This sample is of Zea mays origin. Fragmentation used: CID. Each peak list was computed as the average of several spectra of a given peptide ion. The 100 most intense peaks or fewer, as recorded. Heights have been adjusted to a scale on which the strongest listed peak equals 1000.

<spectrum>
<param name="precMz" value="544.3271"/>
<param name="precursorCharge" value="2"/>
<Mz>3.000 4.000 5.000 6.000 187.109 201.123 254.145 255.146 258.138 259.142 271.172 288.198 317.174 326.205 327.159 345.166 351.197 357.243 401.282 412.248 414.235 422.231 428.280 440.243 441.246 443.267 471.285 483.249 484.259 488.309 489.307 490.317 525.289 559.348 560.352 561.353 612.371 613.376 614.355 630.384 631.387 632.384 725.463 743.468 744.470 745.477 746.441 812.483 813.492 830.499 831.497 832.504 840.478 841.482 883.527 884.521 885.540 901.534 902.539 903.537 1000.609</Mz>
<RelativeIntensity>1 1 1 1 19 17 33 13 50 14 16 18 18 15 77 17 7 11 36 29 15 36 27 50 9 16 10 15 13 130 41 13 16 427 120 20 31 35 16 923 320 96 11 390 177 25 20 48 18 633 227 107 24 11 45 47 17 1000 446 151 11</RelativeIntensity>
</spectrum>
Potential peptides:
1) SVASLAASLLR (confidence 99%)
Cleavages seen: 9 of 10
Protein: L-lactate dehydrogenase (P29038)
Residues the ladder does not order: L10-R11
Explained peaks: 288.20 -> y2+; 401.28 -> y3+; 488.31 -> y4+; 559.35 -> y5+; 630.38 -> y6+; 743.47 -> y7+; 830.50 -> y8+; 901.53 -> y9+; 1000.61 -> y10+; 187.11 -> b2+; 258.14 -> b3+; 345.17 -> b4+; 271.17 -> y2-NH3+; 471.29 -> y4-NH3+; 612.37 -> y6-H2O+; 725.46 -> y7-H2O+; 812.48 -> y8-H2O+; 883.53 -> y9-H2O+; 884.52 -> y9-NH3+; 327.16 -> b4-H2O+; 440.24 -> b5-H2O+; 317.17 -> a4+; 201.12 -> int SL; 259.14 -> b3+ iso1; 441.25 -> b5-H2O+ iso1; 489.31 -> y4+ iso1; 490.32 -> y4+ iso2; 560.35 -> y5+ iso1; 561.35 -> y5+ iso2; 631.39 -> y6+ iso1; 632.38 -> y6+ iso2; 744.47 -> y7+ iso1; 745.48 -> y7+ iso2; 813.49 -> y8-H2O+ iso1; 831.50 -> y8+ iso1; 832.50 -> y8+ iso2; 902.54 -> y9+ iso1; 903.54 -> y9+ iso2